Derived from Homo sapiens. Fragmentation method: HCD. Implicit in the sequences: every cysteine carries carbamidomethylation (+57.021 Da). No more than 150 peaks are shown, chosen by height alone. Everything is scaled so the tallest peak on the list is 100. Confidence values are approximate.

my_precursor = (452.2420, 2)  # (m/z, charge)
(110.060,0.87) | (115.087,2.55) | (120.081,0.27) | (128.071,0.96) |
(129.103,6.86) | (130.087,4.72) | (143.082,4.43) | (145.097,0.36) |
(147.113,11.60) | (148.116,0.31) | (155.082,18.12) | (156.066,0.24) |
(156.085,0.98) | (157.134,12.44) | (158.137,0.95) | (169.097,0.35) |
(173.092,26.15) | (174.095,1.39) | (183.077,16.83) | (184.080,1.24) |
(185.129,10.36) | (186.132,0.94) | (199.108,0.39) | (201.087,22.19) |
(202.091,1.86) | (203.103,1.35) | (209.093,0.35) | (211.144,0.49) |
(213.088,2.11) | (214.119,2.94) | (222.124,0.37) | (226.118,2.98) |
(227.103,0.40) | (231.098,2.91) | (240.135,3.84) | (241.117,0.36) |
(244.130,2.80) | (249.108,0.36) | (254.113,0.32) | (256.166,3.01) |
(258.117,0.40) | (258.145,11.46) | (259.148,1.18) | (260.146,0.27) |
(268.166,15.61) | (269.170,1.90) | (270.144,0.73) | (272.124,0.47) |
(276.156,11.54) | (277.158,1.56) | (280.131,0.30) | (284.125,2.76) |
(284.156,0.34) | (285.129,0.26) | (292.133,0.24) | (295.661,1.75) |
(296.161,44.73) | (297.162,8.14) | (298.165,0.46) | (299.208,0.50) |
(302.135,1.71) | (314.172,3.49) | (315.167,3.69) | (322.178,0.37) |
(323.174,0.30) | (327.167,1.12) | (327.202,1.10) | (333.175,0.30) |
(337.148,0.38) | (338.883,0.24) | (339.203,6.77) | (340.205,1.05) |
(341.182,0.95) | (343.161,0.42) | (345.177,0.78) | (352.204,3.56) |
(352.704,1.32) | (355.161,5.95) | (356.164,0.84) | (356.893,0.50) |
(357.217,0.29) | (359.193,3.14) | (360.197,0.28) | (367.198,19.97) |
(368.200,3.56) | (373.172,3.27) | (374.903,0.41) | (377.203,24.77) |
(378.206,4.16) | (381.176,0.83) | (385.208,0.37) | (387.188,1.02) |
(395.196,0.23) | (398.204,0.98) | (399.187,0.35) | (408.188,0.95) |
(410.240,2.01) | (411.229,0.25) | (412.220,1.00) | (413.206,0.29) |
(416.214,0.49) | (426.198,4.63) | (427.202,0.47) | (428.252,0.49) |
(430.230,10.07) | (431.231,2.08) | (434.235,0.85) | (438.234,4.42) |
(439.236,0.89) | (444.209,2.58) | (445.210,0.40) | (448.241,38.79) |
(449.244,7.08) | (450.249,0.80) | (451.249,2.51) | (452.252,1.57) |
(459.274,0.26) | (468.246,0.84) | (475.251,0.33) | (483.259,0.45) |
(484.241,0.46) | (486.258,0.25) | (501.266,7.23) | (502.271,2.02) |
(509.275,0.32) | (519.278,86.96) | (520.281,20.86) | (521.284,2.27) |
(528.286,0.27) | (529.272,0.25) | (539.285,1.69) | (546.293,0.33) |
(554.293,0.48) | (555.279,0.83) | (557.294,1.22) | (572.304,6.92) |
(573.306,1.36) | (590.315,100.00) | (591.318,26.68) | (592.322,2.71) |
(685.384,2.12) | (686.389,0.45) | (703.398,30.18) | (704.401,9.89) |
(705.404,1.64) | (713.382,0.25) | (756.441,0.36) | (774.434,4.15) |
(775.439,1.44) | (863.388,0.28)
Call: EALAAATEK [0.99]
Chemical formula: C38H66N10O15 | Mass error: -1.6 ppm | Explained intensity: 87% | Measured neutral mass: 902.469 Da | Order not shown by the fragments: none
Assignments:
* 147.113 = y1
* 276.156 = y2
* 377.203 = y3
* 448.241 = y4
* 519.278 = y5
* 260.146 = y5²⁺
* 590.315 = y6
* 295.661 = y6²⁺
* 703.398 = y7
* 352.204 = y7²⁺
* 774.434 = y8
* 201.087 = b2
* 314.172 = b3
* 385.208 = b4
* 129.103 = y1-H2O
* 130.087 = y1-NH3
* 258.145 = y2-H2O
* 359.193 = y3-H2O
* 430.230 = y4-H2O
* 501.266 = y5-H2O
* 572.304 = y6-H2O
* 685.384 = y7-H2O
* 183.077 = b2-H2O
* 296.161 = b3-H2O
* 367.198 = b4-H2O
* 438.234 = b5-H2O
* 509.275 = b6-H2O
* 173.092 = a2
* 357.217 = a4
* 115.087 = internal-AA-CO
* 143.082 = internal-AA
* 157.134 = internal-AL-CO
* 185.129 = internal-AL
* 203.103 = internal-TE-CO
* 213.088 = internal-TE-H2O
* 214.119 = internal-AAA
* 226.118 = internal-AAT-H2O
* 231.098 = internal-TE
* 244.130 = internal-AAT
* 256.166 = internal-ALA
* 284.125 = internal-ATE-H2O
* 302.135 = internal-ATE
* 315.167 = internal-AAAT
* 327.202 = internal-ALAA
* 373.172 = internal-AATE
* 148.116 = y1 isotope
* 158.137 = internal-AL-CO isotope
* 174.095 = a2 isotope
* 184.080 = b2-H2O isotope
* 186.132 = internal-AL isotope
* 202.091 = b2 isotope
* 259.148 = y2-H2O isotope
* 277.158 = y2 isotope
* 285.129 = internal-ATE-H2O isotope
* 297.162 = b3-H2O isotope
* 298.165 = b3-H2O 2nd isotope
* 352.704 = y7²⁺ isotope
* 360.197 = y3-H2O isotope
* 368.200 = b4-H2O isotope
* 378.206 = y3 isotope
* 431.231 = y4-H2O isotope
* 439.236 = b5-H2O isotope
* 449.244 = y4 isotope
* 450.249 = y4 2nd isotope
* 502.271 = y5-H2O isotope
* 520.281 = y5 isotope
* 521.284 = y5 2nd isotope
* 573.306 = y6-H2O isotope
* 591.318 = y6 isotope
* 592.322 = y6 2nd isotope
* 686.389 = y7-H2O isotope
* 704.401 = y7 isotope
* 705.404 = y7 2nd isotope
* 775.439 = y8 isotope